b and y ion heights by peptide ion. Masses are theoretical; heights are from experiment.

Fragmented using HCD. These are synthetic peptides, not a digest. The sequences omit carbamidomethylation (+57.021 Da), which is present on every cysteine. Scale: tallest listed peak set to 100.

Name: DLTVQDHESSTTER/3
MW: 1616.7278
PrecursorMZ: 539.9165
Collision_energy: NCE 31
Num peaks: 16
175.119 12 y1
229.118 25 b2
330.166 8 b3
405.209 3 y3
473.715 13 y8^2+
506.257 5 y4
531.228 14 y9^2+
593.289 8 y5
595.258 26 y10^2+
644.792 40 y11^2+
680.321 20 y6
695.316 100 y12^2+
809.364 8 y7
946.422 7 y8
1061.449 6 y9
1189.508 5 y10

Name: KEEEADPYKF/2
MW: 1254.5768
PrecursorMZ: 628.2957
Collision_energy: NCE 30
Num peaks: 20
166.086 7 y1
258.145 5 b2
294.181 58 y2
351.651 1 b6^2+
387.187 5 b3
400.177 4 b7^2+
457.245 6 y3
516.230 6 b4
545.756 2 b9^2+
554.297 73 y4
587.267 10 b5
669.324 4 y5
702.294 100 b6
740.361 4 y6
799.347 6 b7
869.404 4 y7
962.410 68 b8
998.447 12 y8
1090.505 3 b9
1127.489 14 y9

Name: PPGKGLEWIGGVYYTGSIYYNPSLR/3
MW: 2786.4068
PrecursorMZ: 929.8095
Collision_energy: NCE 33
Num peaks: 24
175.119 20 y1
380.229 10 b4
472.288 32 y4
546.795 8 b11^2+
550.335 5 b6
586.331 25 y5
596.330 6 b12^2+
677.861 6 b13^2+
679.377 14 b7
749.394 52 y6
865.457 13 b8
912.457 100 y7
978.541 16 b9
1025.542 30 y8
1035.562 7 b10
1092.584 14 b11
1112.573 22 y9
1169.595 68 y10
1191.652 22 b12
1270.643 57 y11
1354.715 14 b13
1433.706 25 y12
1517.779 6 b14
1596.769 12 y13

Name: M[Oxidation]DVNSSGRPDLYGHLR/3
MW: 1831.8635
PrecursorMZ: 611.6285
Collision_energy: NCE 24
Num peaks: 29
175.119 2 y1
241.645 1 y4^2+
263.070 26 b2
288.203 1 y2
323.177 1 y5^2+
362.138 28 b3
379.719 1 y6^2+
432.187 3 b8^2+
476.181 5 b4
482.283 3 y4
485.759 2 y8^2+
538.227 2 b10^2+
563.213 2 b5
563.809 1 y9^2+
592.320 10 y10^2+
594.769 1 b11^2+
635.836 17 y11^2+
645.347 3 y5
676.301 1 b12^2+
679.352 34 y12^2+
736.374 100 y13^2+
758.431 3 y6
785.908 37 y14^2+
829.883 1 b15^2+
843.421 15 y15^2+
863.368 1 b8
873.458 1 y7
970.510 2 y8
1075.447 1 b10

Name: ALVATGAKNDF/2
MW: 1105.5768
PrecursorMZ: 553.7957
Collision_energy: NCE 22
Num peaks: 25
166.086 23 y1
185.128 100 b2
281.113 11 y2
284.197 87 b3
355.234 40 b4
376.682 5 y7^2+
395.156 3 y3
412.201 2 y8^2+
413.743 1 b9^2+
456.282 27 b5
461.735 34 y9^2+
471.256 17 b10^2+
513.303 4 b6
518.277 4 y10^2+
523.251 11 y4
584.340 5 b7
594.288 12 y5
651.310 64 y6
712.435 2 b8
752.357 73 y7
823.394 92 y8
826.478 6 b9
922.463 45 y9
941.505 20 b10
1035.547 1 y10

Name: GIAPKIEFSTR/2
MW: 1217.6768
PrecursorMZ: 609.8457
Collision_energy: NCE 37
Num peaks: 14
171.113 57 b2
175.119 38 y1
242.150 9 b3
276.167 13 y2
363.199 8 y3
440.748 20 y7^2+
489.274 45 y8^2+
510.267 33 y4
524.793 11 y9^2+
639.310 53 y5
752.394 100 y6
880.489 38 y7
977.541 76 y8
1048.579 21 y9

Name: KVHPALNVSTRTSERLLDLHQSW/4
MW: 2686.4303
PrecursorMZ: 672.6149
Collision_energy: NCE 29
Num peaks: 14
205.097 100 y1
228.171 6 b2
292.129 60 y2
365.230 31 b3
420.188 6 y3
643.338 7 y16^3+
670.331 8 y5
711.071 6 b19^3+
756.757 33 b20^3+
775.077 57 y20^3+
785.358 4 y6
799.443 15 b21^3+
820.763 10 y21^3+
1162.111 5 y20^2+

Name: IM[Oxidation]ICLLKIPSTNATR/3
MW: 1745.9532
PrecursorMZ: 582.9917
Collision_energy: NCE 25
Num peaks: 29
175.119 1 y1
261.127 27 b2
276.167 1 y2
347.204 1 y3
373.693 58 y7^2+
430.235 9 y8^2+
444.756 7 b7^2+
461.247 3 y4
494.283 7 y9^2+
501.298 17 b8^2+
534.241 5 b4
549.824 2 b9^2+
550.825 5 y10^2+
562.294 2 y5
593.340 1 b10^2+
607.367 6 y11^2+
647.326 11 b5
649.326 12 y6
687.382 32 y12^2+
743.924 86 y13^2+
746.379 100 y7
760.410 23 b6
817.442 21 y14^2+
859.463 9 y8
888.505 12 b7
987.558 4 y9
1001.589 12 b8
1100.642 1 y10
1213.726 1 y11

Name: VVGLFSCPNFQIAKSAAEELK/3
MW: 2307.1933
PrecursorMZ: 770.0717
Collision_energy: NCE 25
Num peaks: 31
147.113 4 y1
199.144 56 b2
256.166 61 b3
260.197 11 y2
369.250 28 b4
473.764 1 y9^2+
516.318 10 b5
518.282 2 y4
530.306 2 y10^2+
589.319 2 y5
594.335 1 y11^2+
603.350 2 b6
660.356 2 y6
667.869 1 y12^2+
724.891 1 y13^2+
747.388 6 y7
763.381 3 b7
773.417 66 y14^2+
853.433 30 y15^2+
875.483 3 y8
896.949 82 y16^2+
946.520 6 y9
970.483 100 y17^2+
1025.009 1 b19^2+
1027.025 9 y18^2+
1055.536 92 y19^2+
1059.604 3 y10
1105.070 4 y20^2+
1187.663 3 y11
1334.731 1 y12
1545.827 4 y14

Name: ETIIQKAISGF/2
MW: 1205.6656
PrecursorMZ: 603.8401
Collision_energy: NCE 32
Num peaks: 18
166.086 100 y1
223.108 57 y2
231.098 33 b2
310.140 30 y3
344.182 23 b3
423.224 2 y4
432.253 7 y8^2+
457.266 12 b4
494.261 3 y5
585.324 11 b5
622.356 51 y6
713.419 2 b6
750.414 49 y7
784.456 20 b7
863.499 50 y8
897.540 9 b8
976.583 11 y9
984.572 2 b9

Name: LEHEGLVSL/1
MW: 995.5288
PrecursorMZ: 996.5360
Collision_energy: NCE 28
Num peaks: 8
380.193 26 b3
509.235 32 b4
566.257 32 b5
679.341 97 b6
754.409 34 y7
778.409 100 b7
865.441 24 b8
883.452 8 y8

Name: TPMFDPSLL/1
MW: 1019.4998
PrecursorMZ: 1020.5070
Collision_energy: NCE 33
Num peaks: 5
199.108 43 b2
330.148 32 b3
429.271 69 y4
477.217 30 b4
592.244 100 b5

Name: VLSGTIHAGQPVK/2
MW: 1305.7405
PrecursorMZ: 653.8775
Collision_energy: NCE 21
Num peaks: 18
147.113 22 y1
213.160 17 b2
343.234 21 y3
504.285 13 y10^2+
528.314 8 y5
531.291 7 b11^2+
547.801 100 y11^2+
571.345 10 b6
580.825 11 b12^2+
599.351 24 y6
604.343 26 y12^2+
708.404 17 b7
736.410 39 y7
779.441 8 b8
849.494 10 y8
964.521 30 b10
1094.595 35 y11
1160.642 16 b12